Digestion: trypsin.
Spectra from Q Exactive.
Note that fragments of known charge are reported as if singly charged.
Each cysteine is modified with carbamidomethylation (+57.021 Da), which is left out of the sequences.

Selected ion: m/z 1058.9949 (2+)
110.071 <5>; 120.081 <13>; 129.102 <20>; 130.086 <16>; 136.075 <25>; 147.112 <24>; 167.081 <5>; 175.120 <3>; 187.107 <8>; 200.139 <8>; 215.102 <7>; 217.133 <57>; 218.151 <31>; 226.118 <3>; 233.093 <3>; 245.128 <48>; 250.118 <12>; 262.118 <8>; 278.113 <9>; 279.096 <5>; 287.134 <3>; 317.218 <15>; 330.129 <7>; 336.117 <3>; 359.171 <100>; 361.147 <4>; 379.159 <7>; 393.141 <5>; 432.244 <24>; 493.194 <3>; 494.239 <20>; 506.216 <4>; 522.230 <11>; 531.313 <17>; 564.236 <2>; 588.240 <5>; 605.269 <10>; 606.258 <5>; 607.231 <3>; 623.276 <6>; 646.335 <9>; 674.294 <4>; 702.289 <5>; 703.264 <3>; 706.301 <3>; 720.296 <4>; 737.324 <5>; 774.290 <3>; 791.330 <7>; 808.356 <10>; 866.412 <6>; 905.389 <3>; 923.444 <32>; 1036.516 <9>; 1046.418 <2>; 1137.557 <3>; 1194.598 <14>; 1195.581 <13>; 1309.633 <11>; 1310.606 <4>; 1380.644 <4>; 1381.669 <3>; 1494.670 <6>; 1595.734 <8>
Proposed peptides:
1. PFNYTNADGTLGGYDVDVAK 99%
Mods: none; Chemical formula: C94H137N23O33; Calculated mass: 2115.9749 Da; Precursor error: +0.2 ppm; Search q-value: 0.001; Order not fixed by the main ion series: P1-F2, G13-Y14
Assignments: 147.112 is y(1)+, 218.151 is y(2)+, 317.218 is y(3)+, 432.244 is y(4)+, 531.313 is y(5)+, 646.335 is y(6)+, 866.412 is y(8)+, 923.444 is y(9)+, 1036.516 is y(10)+, 1137.557 is y(11)+, 1194.598 is y(12)+, 1309.633 is y(13)+, 1380.644 is y(14)+, 1595.734 is y(16)+, 245.128 is b(2)+, 359.171 is b(3)+, 522.230 is b(4)+, 623.276 is b(5)+, 737.324 is b(6)+, 808.356 is b(7)+, 129.102 is y(1)-H2O+, 130.086 is y(1)-NH3+, 200.139 is y(2)-H2O+, 605.269 is b(5)-H2O+, 606.258 is b(5)-NH3+, 720.296 is b(6)-NH3+, 791.330 is b(7)-NH3+, 905.389 is b(8)-H2O+, 217.133 is a(2)+, 494.239 is a(4)+, 187.107 is internal-DV-CO, 215.102 is internal-DV, 250.118 is internal-NY-CO, 262.118 is internal-FN, 278.113 is internal-NY, 279.096 is internal-YD, 287.134 is internal-TNA, 330.129 is internal-DVD, 336.117 is internal-GYD, 361.147 is internal-NYT-H2O, 379.159 is internal-NYT, 393.141 is internal-GGYD, 493.194 is internal-YDVD, 120.081 is imm(F), 136.075 is imm(Y)